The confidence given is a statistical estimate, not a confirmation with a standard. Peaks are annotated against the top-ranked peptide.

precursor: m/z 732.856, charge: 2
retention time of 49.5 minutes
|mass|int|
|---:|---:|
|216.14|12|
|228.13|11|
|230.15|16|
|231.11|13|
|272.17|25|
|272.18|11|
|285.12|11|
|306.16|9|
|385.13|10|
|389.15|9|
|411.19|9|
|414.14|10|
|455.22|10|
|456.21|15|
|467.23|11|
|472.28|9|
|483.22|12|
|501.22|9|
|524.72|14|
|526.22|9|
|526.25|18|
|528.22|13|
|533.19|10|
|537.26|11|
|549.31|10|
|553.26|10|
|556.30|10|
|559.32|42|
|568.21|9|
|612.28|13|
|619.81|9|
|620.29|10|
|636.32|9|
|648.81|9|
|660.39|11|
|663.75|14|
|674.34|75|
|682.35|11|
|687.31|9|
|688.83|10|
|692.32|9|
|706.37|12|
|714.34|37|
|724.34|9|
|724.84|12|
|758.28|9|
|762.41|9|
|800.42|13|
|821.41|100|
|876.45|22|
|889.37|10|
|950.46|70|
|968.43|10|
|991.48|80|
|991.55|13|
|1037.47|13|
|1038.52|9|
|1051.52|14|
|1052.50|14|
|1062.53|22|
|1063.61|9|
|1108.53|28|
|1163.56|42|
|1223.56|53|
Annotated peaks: y5 660.39 | y7 876.45 | y8 991.48 | y9 1062.53 | y10 1163.56 | y12-NH3++ 688.83 | b5-H2O 456.21 | precursor-NH3++ 724.34
Peptide call: ATETADDTLQMIR
Confidence in the match: probable, 90%
PTMs: none | Theoretical neutral mass: 1463.6926 Da | Bonds covered: 5 of 12 | Source protein: Apolipoprotein A-I-like (LOC116042665, A0A8D0A1Z6)
Likely interfering peptide: LEDGTEFDSSIPR/2 at m/z 733.35, with y4 472.28 | y5 559.32 | y6 674.34 | y7 821.41 | y8 950.46 | y10 1108.53

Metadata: Digestion of the proteins employed trypsin. Measured on timsTOF Pro.